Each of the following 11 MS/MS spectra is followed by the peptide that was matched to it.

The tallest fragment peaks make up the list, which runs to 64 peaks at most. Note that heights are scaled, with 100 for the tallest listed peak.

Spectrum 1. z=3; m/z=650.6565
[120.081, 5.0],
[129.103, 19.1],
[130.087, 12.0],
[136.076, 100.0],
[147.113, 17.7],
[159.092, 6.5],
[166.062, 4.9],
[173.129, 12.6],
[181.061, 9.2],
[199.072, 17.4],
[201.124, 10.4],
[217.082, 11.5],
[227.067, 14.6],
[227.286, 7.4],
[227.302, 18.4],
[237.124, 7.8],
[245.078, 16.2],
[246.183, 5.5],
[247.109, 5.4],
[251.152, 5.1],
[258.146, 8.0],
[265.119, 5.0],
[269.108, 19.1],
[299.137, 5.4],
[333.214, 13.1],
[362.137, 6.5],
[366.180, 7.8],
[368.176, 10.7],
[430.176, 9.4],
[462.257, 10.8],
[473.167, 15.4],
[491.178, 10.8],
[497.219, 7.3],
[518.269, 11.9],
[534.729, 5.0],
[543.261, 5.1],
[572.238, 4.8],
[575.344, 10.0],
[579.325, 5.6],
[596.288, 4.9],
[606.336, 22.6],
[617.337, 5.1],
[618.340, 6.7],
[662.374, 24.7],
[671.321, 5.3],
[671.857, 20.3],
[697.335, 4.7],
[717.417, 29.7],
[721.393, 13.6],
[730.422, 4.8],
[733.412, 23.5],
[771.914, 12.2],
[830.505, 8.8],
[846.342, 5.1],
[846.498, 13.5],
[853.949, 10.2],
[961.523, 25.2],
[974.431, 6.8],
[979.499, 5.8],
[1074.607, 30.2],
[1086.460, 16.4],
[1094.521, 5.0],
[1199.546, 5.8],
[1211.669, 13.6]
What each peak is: y1 (147.113); y2 (246.183); y3 (333.214); y4 (462.257); y5 (575.344); y6 (662.374); y7 (733.412); y8 (846.498); y9 (961.523); y10 (1074.607); y11 (1211.669); y11++ (606.336); y12++ (671.857); y13++ (721.393); y14++ (771.914); b2 (245.078); y1-H2O (129.103); y1-NH3 (130.087); b2-H2O (227.067); b4-H2O (491.178); b9-H2O (1086.460); b10-H2O (1199.546); a2 (217.082); int TV-CO (173.129); int TV (201.124); int YT-CO (237.124); int YT-H2O (247.109); int HL (251.152); int YT (265.119); int MH (269.108); int HLD (366.180); int VMH (368.176); int MHLD (497.219); imm. Y (136.076)
Top candidate: EDYTVMHLDLASLESVK (0.99)
Mass error: +1.3 ppm; Stretches of unproven order: E1-D2

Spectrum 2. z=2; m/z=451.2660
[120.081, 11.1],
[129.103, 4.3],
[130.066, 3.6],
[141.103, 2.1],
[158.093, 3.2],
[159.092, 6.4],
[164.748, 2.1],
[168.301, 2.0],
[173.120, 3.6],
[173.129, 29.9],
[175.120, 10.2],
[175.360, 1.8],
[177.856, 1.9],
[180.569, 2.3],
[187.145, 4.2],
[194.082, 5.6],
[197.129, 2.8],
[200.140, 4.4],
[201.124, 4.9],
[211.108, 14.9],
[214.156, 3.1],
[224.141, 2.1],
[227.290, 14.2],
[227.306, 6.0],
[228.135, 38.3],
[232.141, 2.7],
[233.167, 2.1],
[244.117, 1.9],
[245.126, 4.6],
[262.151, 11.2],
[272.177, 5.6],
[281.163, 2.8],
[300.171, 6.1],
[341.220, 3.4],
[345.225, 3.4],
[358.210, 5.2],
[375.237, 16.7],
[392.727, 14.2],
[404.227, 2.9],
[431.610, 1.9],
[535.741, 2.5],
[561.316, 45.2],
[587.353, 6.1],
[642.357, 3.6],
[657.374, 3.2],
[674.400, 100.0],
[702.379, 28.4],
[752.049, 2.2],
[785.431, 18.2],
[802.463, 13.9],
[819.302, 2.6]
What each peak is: y1 (175.120); y2 (262.151); y3 (375.237); y4 (561.316); y4++ (281.163); y5 (674.400); y6 (802.463); b2 (228.135); b3 (341.220); y1-NH3 (158.093); y2-NH3 (245.126); y3-NH3 (358.210); y5-NH3 (657.374); y6-NH3 (785.431); y6-H2O++ (392.727); b2-NH3 (211.108); a2 (200.140); int IS-CO (173.129); int IS (201.124); int LW-CO (272.177); int LW (300.171); imm. W (159.092)
Top candidate: VQLWISR (0.99)
Mass error: -0.8 ppm; Stretches of unproven order: none

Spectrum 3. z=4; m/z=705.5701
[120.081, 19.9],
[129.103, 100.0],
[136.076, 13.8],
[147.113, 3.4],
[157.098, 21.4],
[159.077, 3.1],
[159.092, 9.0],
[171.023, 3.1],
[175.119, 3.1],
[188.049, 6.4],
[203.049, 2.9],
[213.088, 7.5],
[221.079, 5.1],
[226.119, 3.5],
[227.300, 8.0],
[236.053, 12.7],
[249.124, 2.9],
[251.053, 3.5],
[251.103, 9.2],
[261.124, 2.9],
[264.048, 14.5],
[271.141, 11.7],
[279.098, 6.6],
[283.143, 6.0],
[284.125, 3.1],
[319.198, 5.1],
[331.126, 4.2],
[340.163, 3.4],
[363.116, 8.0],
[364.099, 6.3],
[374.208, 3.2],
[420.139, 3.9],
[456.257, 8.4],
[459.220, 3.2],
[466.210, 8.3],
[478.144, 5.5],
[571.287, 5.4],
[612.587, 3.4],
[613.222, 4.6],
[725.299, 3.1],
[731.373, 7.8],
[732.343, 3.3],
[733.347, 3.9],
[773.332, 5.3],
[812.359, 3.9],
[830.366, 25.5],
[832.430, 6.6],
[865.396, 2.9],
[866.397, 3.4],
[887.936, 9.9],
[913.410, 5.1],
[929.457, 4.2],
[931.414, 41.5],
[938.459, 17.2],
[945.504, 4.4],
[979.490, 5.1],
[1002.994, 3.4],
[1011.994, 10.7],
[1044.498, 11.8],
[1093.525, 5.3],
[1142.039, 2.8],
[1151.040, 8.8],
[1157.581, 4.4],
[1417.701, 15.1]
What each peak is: y1 (147.113); y3 (319.198); y4 (456.257); y5 (571.287); y8 (830.366); y9 (931.414); y9++ (466.210); y10 (1044.498); y11 (1157.581); y13 (1417.701); y17++ (887.936); y18++ (938.459); y19++ (1011.994); y20++ (1093.525); y21++ (1151.040); b2 (157.098); b3 (271.141); b4 (420.139); y8-H2O (812.359); y9-H2O (913.410); y18-H2O++ (929.457); y19-H2O++ (1002.994); y21-H2O++ (1142.039); a2 (129.103); int TG (159.077); int NC[+45.9877]-CO (236.053); int FT (249.124); int DY-CO (251.103); int PY (261.124); int NC[+45.9877] (264.048); int DY (279.098); int TGGD (331.126); int VNC[+45.9877] (363.116); int C[+45.9877]VD (364.099); int PYL (374.208); int NC[+45.9877]VD (478.144); imm. F (120.081); imm. Y (136.076)
Top candidate: GVNC[+45.9877]VDYFTGGDKPYLITGSDDHTAK (0.99)
Mass error: -2.3 ppm; Stretches of unproven order: G1-V2, G10-K13, P14-Y15, G19-D21, T24-A25

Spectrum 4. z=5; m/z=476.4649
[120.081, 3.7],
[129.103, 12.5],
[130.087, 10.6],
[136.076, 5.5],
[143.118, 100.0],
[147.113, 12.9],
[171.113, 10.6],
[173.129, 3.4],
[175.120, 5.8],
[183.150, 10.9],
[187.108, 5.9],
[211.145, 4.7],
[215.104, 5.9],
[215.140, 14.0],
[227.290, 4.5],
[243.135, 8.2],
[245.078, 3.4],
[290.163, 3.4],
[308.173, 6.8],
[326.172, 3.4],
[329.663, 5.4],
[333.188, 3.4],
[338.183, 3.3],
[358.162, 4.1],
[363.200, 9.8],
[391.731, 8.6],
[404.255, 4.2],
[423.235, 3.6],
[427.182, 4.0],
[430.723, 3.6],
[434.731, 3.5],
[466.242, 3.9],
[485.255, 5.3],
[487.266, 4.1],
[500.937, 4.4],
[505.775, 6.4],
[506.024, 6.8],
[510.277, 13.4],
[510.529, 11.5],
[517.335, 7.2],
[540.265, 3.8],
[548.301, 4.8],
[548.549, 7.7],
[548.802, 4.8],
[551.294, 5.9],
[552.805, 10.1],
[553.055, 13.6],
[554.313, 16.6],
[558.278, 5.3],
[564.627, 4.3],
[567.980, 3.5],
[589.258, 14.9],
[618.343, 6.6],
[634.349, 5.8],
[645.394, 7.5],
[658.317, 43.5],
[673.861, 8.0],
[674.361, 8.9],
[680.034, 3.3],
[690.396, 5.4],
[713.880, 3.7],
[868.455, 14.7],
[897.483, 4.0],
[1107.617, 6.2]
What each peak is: y1 (147.113); y4 (404.255); y5 (517.335); y6 (645.394); y7++ (391.731); y8 (897.483); y10 (1107.617); y10++ (554.313); y12++ (618.343); y14+++ (500.937); y18+++ (634.349); y19+++ (680.034); b2 (171.113); y1-H2O (129.103); y1-NH3 (130.087); y13-NH3++ (673.861); a2 (143.118); int PL-CO (183.150); int VS (187.108); int PL (211.145); int GIH (308.173); int PLD (326.172); int HTV (338.183); int SLHQ (466.242); y13-NH3++ M+1 (674.361)
Top candidate: GIGIHTVSLHQGAPLDHQISGLK (0.99)
Mass error: +0.6 ppm; Stretches of unproven order: G1-I2, G3-I4, T6-L9, H10-Q11, G12-A13, P14-L15, S20-L22

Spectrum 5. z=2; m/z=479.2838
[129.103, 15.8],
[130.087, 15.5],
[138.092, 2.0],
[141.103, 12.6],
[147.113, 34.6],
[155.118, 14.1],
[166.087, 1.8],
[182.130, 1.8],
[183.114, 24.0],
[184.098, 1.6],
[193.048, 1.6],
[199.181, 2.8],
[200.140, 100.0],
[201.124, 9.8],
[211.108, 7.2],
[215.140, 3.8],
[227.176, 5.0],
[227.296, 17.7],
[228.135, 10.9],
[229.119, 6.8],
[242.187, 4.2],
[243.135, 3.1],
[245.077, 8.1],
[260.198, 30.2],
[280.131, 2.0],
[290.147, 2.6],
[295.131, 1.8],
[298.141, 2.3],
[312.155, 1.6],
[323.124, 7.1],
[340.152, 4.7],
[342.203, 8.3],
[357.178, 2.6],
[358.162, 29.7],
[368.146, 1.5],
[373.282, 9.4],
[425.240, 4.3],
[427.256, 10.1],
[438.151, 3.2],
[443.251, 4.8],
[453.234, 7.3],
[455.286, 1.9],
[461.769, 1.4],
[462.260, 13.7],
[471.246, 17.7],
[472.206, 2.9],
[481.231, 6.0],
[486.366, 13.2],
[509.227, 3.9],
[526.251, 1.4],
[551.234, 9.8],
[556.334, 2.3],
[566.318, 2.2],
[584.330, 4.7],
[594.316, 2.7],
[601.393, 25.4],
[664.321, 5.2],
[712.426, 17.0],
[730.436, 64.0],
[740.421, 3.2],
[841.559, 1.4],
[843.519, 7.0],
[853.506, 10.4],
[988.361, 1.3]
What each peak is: y1 (147.113); y2 (260.198); y3 (373.282); y4 (486.366); y5 (601.393); y6 (730.436); y7 (843.519); b2 (228.135); b3 (357.178); b4 (472.206); y1-H2O (129.103); y1-NH3 (130.087); y2-H2O (242.187); y6-H2O (712.426); b2-NH3 (211.108); b3-NH3 (340.152); a2 (200.140); int LI-CO (199.181); int DL-CO (201.124); int LE-CO (215.140); int LI (227.176); int DL (229.119); int LE (243.135); int ED (245.077); int DLI (342.203); int LED (358.162); int DLII (455.286); int LEDL (471.246)
Top candidate: NLEDLIIK (0.99)
Mass error: -1.3 ppm; Stretches of unproven order: none

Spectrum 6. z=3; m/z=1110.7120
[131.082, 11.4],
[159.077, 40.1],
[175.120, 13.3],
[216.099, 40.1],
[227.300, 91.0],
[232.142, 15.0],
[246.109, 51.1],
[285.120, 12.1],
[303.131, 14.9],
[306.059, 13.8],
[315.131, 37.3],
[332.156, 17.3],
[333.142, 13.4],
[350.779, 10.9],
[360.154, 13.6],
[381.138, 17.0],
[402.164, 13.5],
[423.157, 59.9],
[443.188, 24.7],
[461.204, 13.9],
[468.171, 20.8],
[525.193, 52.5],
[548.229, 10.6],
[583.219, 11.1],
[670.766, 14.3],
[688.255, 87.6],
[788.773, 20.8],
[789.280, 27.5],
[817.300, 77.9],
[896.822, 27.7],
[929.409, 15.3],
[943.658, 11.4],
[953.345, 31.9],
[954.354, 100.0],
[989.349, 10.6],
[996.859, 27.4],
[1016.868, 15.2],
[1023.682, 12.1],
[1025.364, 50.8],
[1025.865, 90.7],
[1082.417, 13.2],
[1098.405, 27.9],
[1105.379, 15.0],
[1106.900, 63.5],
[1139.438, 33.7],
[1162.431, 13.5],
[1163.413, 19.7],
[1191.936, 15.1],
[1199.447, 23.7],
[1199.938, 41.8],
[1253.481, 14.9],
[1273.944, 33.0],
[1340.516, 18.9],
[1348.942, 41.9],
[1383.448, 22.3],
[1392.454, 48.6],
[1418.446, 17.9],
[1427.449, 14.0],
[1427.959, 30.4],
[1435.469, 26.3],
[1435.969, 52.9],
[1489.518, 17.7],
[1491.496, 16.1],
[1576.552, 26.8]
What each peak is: y1 (175.120); y2 (232.142); y3 (381.138); y4 (468.171); y5 (525.193); y6 (688.255); y7 (817.300); y8 (954.354); y9 (1082.417); y10 (1139.438); y11 (1253.481); y12 (1340.516); y12++ (670.766); y13 (1489.518); y14 (1576.552); y14++ (788.773); y18++ (953.345); y19++ (996.859); y20++ (1025.364); y21++ (1106.900); y23++ (1199.447); y24++ (1273.944); y27++ (1435.469); b2 (159.077); b3 (246.109); b4 (333.142); b5 (461.204); b6 (548.229); y20-NH3++ (1016.868); y22-NH3++ (1162.431); y26-NH3++ (1383.448); b4-H2O (315.131); b5-H2O (443.188); a2 (131.082); int SQ (216.099); int SSQ-H2O (285.120); int SSQ (303.131); int GSSQ (360.154); y14++ M+1 (789.280); y20++ M+1 (1025.865); y23++ M+1 (1199.938); y27++ M+1 (1435.969)
Top candidate: TGSSQSSC[+45.9877]C[+45.9877]GQYGSGGSQSC[+45.9877]SNGQHEYGSC[+45.9877]GR (0.99)
Mass error: +0.5 ppm; Stretches of unproven order: T1-G2, S7-C8, G10-Q11, G15-Q18

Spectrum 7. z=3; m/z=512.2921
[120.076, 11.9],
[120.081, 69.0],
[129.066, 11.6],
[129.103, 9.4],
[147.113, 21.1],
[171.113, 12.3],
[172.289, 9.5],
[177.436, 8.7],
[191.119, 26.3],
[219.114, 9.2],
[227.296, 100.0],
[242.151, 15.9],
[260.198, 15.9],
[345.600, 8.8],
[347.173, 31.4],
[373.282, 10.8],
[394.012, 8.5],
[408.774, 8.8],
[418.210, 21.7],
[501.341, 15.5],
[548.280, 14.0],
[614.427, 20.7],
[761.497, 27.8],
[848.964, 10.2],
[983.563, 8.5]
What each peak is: y1 (147.113); y2 (260.198); y3 (373.282); y4 (501.341); y5 (614.427); y6 (761.497); b2 (219.114); b3 (347.173); b4 (418.210); y1-H2O (129.103); a2 (191.119); int AV (171.113); int LQ (242.151); imm. F (120.081)
Top candidate: AFQAVEQFLQILK (0.99)
Mass error: -0.7 ppm; Stretches of unproven order: A1-F2, V5-Q7

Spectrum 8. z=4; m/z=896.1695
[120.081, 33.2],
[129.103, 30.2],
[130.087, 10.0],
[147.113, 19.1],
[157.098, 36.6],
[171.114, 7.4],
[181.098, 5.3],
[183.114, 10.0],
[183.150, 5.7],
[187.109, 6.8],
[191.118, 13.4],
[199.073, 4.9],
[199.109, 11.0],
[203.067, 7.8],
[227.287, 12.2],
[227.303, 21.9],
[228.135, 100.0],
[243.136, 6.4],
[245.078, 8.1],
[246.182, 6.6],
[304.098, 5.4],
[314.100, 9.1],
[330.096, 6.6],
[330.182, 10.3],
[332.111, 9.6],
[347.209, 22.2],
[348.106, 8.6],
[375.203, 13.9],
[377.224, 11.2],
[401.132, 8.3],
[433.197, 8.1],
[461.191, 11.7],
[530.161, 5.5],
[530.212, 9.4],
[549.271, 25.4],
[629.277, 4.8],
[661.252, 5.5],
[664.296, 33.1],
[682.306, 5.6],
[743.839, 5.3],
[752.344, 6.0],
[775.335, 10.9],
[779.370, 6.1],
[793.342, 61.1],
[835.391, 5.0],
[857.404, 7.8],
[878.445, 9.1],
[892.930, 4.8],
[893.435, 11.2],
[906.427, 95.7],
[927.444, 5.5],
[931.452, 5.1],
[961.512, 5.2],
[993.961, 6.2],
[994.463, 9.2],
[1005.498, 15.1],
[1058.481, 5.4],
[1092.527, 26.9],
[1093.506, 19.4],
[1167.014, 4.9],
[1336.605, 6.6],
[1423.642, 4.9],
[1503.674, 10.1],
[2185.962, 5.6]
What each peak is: y1 (147.113); y2 (246.182); y3 (377.224); y5 (549.271); y6 (664.296); y7 (793.342); y8 (906.427); y9 (1005.498); y10 (1092.527); y12 (1336.605); y13 (1423.642); b2 (157.098); b3 (228.135); b4 (375.203); b8 (835.391); y1-NH3 (130.087); y7-H2O (775.335); y20-NH3++ (1058.481); a2 (129.103); a4 (347.209); int VA (171.114); int PT-H2O (181.098); int SV (187.109); int PT (199.109); int SD (203.067); int LE (243.136); int DE (245.078); int GDM (304.098); int SDE-H2O (314.100); int PTC[+45.9877]-H2O (330.096); int SDE (332.111); int PTC[+45.9877] (348.106); int PTC[+45.9877]I (461.191); imm. F (120.081)
Top candidate: GVAFPTC[+45.9877]ISVNNTVGHFSPLASDESVLEDGDMVK (0.90)
Mass error: -1.0 ppm; Stretches of unproven order: G1-V2, P5-I8, S9-A21, D23-E24, G30-D31

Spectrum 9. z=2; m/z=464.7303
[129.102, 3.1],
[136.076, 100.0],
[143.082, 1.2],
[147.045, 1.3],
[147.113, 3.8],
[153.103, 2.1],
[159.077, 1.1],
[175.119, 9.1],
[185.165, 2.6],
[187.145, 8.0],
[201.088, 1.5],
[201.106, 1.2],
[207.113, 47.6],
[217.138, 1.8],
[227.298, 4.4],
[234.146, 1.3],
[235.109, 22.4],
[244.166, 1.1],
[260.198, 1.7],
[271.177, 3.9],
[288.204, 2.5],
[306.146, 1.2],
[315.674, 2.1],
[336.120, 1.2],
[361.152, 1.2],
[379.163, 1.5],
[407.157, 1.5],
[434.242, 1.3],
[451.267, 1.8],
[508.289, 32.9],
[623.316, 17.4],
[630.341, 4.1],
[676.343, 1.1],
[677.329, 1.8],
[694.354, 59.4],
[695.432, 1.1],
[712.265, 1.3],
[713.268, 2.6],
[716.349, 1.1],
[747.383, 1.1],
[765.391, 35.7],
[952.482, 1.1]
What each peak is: y1 (175.119); y2 (288.204); y3 (451.267); y4 (508.289); y5 (623.316); y6 (694.354); y7 (765.391); b2 (235.109); b3 (306.146); y2-NH3 (271.177); y3-NH3 (434.242); y6-H2O (676.343); y6-NH3 (677.329); y7-H2O (747.383); a2 (207.113); int AA (143.082); int DGY (336.120); int ADGY (407.157); imm. Y (136.076)
Top candidate: YAADGYLR (0.99)
Mass error: +1.1 ppm; Stretches of unproven order: none

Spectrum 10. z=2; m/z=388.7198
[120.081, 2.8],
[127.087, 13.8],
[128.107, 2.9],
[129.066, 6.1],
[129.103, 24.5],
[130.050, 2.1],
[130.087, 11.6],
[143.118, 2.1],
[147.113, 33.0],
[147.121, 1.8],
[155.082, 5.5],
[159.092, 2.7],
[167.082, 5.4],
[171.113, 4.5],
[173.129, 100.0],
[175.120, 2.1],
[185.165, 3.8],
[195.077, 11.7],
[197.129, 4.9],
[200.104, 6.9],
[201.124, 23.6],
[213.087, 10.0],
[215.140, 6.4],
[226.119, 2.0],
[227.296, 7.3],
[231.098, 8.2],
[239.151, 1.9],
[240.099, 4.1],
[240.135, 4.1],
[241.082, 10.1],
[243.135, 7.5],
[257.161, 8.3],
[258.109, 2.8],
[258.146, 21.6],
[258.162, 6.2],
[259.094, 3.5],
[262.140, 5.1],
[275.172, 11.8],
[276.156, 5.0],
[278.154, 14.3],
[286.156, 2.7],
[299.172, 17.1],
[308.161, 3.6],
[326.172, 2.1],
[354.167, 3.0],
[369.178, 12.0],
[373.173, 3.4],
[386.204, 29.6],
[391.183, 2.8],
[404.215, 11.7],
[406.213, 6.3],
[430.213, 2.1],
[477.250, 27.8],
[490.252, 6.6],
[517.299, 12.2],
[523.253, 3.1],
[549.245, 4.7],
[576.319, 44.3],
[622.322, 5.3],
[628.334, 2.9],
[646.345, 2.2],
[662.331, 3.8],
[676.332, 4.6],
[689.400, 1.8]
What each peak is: y1 (147.113); y2 (278.154); y3 (406.213); y4 (477.250); y5 (576.319); y6 (689.400); b2 (201.124); y1-H2O (129.103); y1-NH3 (130.087); a2 (173.129); int VA-CO (143.118); int VA (171.113); int AQ (200.104); int VAQ (299.172); int VAQM (430.213)
Top candidate: SLVAQMK (0.99)
Mass error: -1.5 ppm; Stretches of unproven order: none

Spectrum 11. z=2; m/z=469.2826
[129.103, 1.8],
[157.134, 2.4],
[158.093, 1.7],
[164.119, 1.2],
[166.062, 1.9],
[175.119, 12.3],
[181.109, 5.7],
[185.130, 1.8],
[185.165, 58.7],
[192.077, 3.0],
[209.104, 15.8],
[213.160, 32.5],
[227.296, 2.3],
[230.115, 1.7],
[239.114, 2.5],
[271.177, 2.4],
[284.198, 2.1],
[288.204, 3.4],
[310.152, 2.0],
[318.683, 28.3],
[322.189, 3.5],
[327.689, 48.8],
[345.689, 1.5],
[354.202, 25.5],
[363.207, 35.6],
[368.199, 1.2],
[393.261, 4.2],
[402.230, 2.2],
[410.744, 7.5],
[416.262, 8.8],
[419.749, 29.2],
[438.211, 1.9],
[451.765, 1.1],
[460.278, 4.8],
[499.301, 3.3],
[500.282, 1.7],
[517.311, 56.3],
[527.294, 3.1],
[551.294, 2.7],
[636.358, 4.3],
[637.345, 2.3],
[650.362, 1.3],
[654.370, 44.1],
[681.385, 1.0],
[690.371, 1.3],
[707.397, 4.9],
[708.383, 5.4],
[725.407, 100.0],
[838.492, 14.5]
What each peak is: y1 (175.119); y2 (288.204); y3 (416.262); y4 (517.311); y5 (654.370); y5++ (327.689); y6 (725.407); y6++ (363.207); y7 (838.492); y7++ (419.749); b2 (213.160); b3 (284.198); b6 (650.362); y1-NH3 (158.093); y2-NH3 (271.177); y4-H2O (499.301); y4-NH3 (500.282); y5-H2O (636.358); y5-NH3 (637.345); y5-H2O++ (318.683); y6-H2O (707.397); y6-NH3 (708.383); y6-H2O++ (354.202); y7-H2O++ (410.744); a2 (185.165); precursor-H2O++ (460.278); int LA-CO (157.134); int AH-CO (181.109); int LA (185.130); int AH (209.104); int TQ (230.115); int HT (239.114); int AHT (310.152); int LAH (322.189); int AHTQ (438.211)
Top candidate: VLAHTQIR (0.99)
Mass error: +0.2 ppm; Stretches of unproven order: none

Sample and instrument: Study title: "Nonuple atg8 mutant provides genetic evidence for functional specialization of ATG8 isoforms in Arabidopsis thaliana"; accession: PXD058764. Taxonomy: Arabidopsis thaliana. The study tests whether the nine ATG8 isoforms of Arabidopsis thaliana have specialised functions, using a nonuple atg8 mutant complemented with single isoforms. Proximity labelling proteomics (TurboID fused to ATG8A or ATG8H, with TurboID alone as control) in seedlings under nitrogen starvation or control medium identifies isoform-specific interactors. Experimental condition: strain: Col-0; material: seedlings, 7-day-old; extract: streptavidin pull-down of biotinylated proteins, on-bead trypsin digest. Protease used: trypsin. For these measurements the instrument was Orbitrap Exploris 480 and fragmentation was done by HCD.